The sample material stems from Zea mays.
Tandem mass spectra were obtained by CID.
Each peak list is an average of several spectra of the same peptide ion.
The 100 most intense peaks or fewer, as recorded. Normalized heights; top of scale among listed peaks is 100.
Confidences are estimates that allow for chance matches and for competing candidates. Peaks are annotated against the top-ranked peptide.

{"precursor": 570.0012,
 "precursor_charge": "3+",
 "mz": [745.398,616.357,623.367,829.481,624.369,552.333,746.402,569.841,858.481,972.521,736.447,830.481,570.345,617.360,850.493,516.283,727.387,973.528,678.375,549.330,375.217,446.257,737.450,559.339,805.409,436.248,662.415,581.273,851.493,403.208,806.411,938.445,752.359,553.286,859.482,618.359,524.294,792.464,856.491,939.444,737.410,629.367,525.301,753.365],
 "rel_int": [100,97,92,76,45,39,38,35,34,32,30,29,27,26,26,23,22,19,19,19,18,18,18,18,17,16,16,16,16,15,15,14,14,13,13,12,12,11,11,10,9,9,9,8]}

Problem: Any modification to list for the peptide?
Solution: No.

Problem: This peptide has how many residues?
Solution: Length: 16 residues.

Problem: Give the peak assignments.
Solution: y7 = 745.398, y6 = 616.357, b6 = 623.367, b6 M+1 = 624.369, b5 = 552.333, y7 M+1 = 746.402, y8 = 858.481, y9 = 972.521, b7 = 736.447, y6 M+1 = 617.360, b8 = 850.493, y7-H2O = 727.387, y9 M+1 = 973.528, y3 = 375.217, y4 = 446.257, b7 M+1 = 737.450, y5 = 559.339, b8 M+1 = 851.493, y8 M+1 = 859.482, y6 M+2 = 618.359

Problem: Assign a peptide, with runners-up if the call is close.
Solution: PILVEAINIEGLALDK
Match confidence: 99%

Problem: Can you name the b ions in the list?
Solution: b5, b6, b7 and b8.

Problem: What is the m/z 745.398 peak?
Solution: m/z 745.398: y7, the last 7 residues (EGLALDK), charge 1+.

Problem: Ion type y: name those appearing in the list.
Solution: y3, y4, y5, y6, y7, y8 and y9.

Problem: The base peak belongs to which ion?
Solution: m/z: 745.398 | Ion: y7 | Description: the last 7 residues (EGLALDK), charge 1+